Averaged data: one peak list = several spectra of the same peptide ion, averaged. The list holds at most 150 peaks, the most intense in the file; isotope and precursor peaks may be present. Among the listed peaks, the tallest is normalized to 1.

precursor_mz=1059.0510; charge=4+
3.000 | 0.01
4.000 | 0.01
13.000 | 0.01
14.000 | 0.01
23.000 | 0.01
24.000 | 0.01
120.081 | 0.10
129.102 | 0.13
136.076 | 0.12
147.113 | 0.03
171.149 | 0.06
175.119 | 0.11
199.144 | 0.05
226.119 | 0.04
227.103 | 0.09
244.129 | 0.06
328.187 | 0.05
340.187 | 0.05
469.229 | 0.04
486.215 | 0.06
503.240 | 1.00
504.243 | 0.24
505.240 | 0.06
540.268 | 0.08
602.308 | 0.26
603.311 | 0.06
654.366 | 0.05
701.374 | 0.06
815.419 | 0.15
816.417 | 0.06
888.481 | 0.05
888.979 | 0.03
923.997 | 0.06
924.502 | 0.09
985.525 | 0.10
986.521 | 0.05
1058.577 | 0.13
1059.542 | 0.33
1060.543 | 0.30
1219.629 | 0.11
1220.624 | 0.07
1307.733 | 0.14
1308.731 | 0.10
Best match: VVELEKPHYIVPEIEAIATDM[Oxidation]LIQLEEEGLNVVPC[Carbamidomethyl]AR, probable, 90%
Chemical formula: C188H306N46O60S2
Calculated mass: 4232.1749 Da
Protein match: Formate-dependent phosphoribosylglycinamide formyltransferase (purT, P33221)
Residues: 70-106
Taxon: Escherichia coli
Stretches of unproven order: L4-V11, P12-E15, I17-E28, G29-L30, P34-A36
Ion assignments: [(175.119, "y1 +R"), (503.240, "y4 +PC[Carbamidomethyl]A"), (602.308, "y5 +V"), (701.374, "y6 +V"), (815.419, "y7 +N"), (985.525, "y9 +GL"), (199.144, "b2 +VV"), (328.187, "b3 +E"), (1307.733, "b11"), (654.366, "b11^2+"), (888.481, "b15^2+"), (923.997, "b16^2+ +A"), (486.215, "y4-17"), (171.149, "a2"), (227.103, "PE internal"), (340.187, "PEI internal"), (469.229, "PEIE internal"), (540.268, "PEIEA internal"), (136.076, "immonium Y"), (504.243, "y4 iso1"), (505.240, "y4 iso2"), (603.311, "y5 iso1"), (816.417, "y7 iso1"), (888.979, "b15^2+ iso1"), (924.502, "b16^2+ iso1"), (986.521, "y9 iso1"), (1308.731, "b11 iso1")]

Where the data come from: The sample under study is from Escherichia coli. Tandem mass spectra were obtained by HCD.